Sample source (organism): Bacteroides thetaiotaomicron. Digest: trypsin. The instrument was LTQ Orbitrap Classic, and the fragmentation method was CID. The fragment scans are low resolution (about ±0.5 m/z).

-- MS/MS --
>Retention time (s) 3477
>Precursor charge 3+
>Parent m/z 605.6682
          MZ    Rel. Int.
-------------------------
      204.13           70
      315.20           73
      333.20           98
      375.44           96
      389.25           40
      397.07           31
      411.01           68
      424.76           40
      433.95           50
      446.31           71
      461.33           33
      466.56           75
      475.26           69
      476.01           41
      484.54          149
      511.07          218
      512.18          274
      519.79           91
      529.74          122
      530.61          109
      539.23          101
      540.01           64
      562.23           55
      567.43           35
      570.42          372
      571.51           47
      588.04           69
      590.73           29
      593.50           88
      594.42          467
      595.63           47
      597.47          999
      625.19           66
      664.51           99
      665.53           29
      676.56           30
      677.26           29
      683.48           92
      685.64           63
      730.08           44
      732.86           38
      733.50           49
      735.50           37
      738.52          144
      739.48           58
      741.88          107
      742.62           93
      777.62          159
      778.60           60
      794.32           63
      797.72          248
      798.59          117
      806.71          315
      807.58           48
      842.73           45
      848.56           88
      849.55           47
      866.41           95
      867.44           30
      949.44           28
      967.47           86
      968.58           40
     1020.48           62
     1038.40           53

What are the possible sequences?
1. LPKPDLIATQEYIEGK (0.99)

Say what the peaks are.
y2 at 204.13; y3-H2O at 315.20; y3 at 333.20; y4 at 446.31; y8++ at 484.54; y9++ at 519.79; b10++ at 539.23; b6 at 664.51; b6 isotope at 665.53; b12++ at 685.64; y6 at 738.52; y6 isotope at 739.48; b13++ at 741.88; b7 at 777.62; b7 isotope at 778.60; b14-H2O++ at 797.72; b14++ at 806.71; b8 at 848.56; b8 isotope at 849.55; y7 at 866.41; y7 isotope at 867.44; y8 at 967.47; y8 isotope at 968.58; y9 at 1038.40

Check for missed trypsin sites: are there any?
Zero.

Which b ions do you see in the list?
b6, b7, b8, b10, b12, b13 and b14.